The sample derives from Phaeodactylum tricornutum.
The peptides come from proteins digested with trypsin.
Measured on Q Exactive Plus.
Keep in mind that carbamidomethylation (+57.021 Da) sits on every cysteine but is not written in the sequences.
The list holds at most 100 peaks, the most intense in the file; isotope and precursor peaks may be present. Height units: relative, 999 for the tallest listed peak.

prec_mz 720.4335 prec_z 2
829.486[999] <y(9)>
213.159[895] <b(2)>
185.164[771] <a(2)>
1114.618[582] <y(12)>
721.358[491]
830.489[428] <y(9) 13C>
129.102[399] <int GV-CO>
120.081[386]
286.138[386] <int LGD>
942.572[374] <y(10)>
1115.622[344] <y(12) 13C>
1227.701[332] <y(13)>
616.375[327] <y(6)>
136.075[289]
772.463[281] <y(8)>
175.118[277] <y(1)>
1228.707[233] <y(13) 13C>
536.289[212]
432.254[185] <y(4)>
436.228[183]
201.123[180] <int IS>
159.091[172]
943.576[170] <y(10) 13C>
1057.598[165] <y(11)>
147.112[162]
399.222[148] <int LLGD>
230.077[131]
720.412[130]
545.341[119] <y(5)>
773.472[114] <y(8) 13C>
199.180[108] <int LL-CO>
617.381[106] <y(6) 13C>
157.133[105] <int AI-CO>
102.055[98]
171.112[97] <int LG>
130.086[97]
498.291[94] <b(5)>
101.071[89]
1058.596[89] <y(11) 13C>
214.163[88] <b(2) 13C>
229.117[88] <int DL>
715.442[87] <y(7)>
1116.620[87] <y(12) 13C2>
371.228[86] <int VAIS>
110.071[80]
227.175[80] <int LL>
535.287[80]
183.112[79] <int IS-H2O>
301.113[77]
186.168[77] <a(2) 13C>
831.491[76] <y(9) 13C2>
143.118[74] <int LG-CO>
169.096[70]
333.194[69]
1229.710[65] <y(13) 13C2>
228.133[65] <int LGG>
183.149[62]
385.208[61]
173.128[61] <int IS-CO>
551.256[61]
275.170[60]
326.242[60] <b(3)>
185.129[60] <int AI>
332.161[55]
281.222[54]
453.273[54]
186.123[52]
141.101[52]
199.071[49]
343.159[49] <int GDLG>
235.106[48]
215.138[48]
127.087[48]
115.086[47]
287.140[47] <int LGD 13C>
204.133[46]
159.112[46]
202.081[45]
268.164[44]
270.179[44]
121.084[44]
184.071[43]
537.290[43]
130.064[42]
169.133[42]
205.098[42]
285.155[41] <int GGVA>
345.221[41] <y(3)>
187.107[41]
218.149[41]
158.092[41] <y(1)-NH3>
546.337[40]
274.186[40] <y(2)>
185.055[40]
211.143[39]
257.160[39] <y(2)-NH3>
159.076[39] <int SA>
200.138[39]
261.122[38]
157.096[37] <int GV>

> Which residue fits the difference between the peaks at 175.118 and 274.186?
For a gap of 99.068, the match is valine (V), with residue mass 99.068.

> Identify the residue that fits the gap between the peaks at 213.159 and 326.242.
The observed gap, 113.083, agrees with the residue mass of leucine or isoleucine (L/I), 113.084.

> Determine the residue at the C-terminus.
R = arginine.

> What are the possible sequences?
VLLGDLGGVAISAVR - confident